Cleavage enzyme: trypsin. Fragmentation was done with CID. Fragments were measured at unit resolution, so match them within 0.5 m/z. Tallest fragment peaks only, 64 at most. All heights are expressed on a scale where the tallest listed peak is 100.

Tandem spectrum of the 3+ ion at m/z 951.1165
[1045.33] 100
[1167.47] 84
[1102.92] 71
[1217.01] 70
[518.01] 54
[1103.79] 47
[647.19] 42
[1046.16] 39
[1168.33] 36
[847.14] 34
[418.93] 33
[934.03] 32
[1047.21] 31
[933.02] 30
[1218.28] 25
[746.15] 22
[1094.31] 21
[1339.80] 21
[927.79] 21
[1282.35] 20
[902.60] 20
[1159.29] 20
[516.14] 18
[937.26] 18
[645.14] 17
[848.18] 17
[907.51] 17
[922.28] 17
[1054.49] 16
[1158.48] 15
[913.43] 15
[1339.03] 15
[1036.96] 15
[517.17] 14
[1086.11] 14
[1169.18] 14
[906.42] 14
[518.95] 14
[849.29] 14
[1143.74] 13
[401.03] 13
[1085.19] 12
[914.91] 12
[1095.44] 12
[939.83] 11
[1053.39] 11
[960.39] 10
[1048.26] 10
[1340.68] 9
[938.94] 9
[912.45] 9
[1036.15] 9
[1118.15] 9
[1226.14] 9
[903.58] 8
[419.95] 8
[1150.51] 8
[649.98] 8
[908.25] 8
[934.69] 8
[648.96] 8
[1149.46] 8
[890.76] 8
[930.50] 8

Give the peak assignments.
401.03	y3
418.93	b4
419.95	b4 13C
516.14	y4
518.01	b5
518.95	b5 13C
645.14	y5
647.19	b6
746.15	y6
847.14	y7
848.18	y7 13C
902.60	b16^2
937.26	b17-H2O^2
939.83	y16^2
960.39	y8
1045.33	y18^2
1053.39	b19^2
1102.92	y19^2
1158.48	y20-H2O^2
1167.47	y20^2
1217.01	y21^2
1226.14	b22^2
1282.35	b23^2 or y22^2
1339.03	b24^2

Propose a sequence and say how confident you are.
(+42.01)-ASSMVEDPNFQEDQLASLTTEDIIR [firm]

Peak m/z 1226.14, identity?
The peak at m/z 1226.14 is the ion b22^2, which here means the first 22 residues (ASSMVEDPNFQEDQLASLTTED), charge 2+.

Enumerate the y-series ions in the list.
y3, y4, y5, y6, y7, y8, y16, y18, y19, y20 and y21.

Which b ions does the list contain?
b4, b5, b6, b16, b19, b22 and b24.

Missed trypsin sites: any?
There are none.